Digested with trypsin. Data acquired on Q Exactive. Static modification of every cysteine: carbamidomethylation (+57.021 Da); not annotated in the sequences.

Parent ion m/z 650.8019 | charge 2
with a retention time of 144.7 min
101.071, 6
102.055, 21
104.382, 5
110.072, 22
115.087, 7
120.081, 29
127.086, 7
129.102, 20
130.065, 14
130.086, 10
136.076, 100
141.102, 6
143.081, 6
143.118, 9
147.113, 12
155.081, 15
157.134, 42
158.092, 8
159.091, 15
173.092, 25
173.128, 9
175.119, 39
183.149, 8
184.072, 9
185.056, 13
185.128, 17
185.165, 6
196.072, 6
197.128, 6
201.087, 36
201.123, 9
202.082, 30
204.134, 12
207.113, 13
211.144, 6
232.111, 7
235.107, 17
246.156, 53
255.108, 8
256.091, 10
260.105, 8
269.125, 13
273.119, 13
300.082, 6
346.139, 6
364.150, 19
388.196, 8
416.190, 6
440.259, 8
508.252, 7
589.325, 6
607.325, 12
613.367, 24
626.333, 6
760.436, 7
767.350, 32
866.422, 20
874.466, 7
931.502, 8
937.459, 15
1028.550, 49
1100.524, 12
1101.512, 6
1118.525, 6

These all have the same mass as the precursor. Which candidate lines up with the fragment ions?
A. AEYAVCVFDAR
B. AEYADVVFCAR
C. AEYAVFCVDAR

Candidate A, AEYAVCVFDAR. How many b and y ions does each candidate match? 10 for A, 7 for B and 8 for C.

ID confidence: 0.99
Fragment annotation: 102.055 imm(E); 120.081 imm(F); 136.076 imm(Y); 158.092 y1-NH3; 173.092 a2; 175.119 y1; 201.087 b2; 207.113 int. YA-CO; 232.111 int. VC-CO; 235.107 int. YA; 246.156 y2; 260.105 int. VC; 346.139 b3-H2O; 364.150 b3; 508.252 y4; 607.325 y5; 767.350 y6; 866.422 y7; 937.459 y8; 1100.524 y9
Likely interfering peptide: NSAPGNFPLIDR (2+), giving 202.082 b2; 273.119 b3; 613.367 y5; 760.436 y6; 931.502 y8; 1028.550 y9